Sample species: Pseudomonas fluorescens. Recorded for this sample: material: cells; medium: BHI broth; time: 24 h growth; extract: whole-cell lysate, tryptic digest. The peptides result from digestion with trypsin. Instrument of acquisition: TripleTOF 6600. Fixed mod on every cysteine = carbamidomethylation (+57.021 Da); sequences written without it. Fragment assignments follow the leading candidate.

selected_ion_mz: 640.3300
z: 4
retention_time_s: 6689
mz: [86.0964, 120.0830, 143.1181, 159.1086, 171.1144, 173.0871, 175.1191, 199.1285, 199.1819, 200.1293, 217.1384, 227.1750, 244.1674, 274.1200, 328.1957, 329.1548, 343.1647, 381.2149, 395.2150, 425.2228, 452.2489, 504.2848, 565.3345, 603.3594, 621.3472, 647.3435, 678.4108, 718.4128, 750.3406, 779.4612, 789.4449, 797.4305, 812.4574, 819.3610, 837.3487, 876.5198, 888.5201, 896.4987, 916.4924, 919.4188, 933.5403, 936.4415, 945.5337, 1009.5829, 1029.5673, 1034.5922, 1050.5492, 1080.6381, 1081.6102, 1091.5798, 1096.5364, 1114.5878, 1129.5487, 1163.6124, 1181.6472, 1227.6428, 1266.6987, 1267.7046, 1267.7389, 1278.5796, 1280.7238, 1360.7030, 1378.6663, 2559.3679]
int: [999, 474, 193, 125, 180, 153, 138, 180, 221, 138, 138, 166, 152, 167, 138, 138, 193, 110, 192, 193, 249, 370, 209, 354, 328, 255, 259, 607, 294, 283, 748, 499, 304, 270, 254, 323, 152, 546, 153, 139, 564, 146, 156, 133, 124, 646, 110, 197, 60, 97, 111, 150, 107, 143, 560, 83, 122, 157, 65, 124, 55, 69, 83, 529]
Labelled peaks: 381.21 y3 +FSK | 452.25 y4 +A | 565.33 y5 +I | 678.41 y6 +L | 779.46 y7 +T | 876.52 y8 +P | 933.54 y9 +G | 1034.59 y10 +T | 1181.65 y11 +F | 1280.72 y12 +V | 171.11 b2 +AV | 750.34 b7 | 837.35 b8 +S | 936.44 b9 +V | 1278.58 b12 +LND | 819.36 b8-18 | 143.12 a2 | 86.10 immonium L/I | 120.08 immonium F
Interpretation: AVADTEYSVLNDVFTGPTLIAFSK [very strong]
PTMs: none
Theoretical neutral mass: 2557.2952 Da
Error: -1.7 ppm
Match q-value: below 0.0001
From protein: Large ribosomal subunit protein uL10 (rplJ, A0A075PBS9)
Position in protein: 63-86
Species: Pseudomonas fluorescens
Neutral mass: 2557.291 Da
Stretches of unproven order: A1-V2, A3-Y7, L10-D12, F22-K24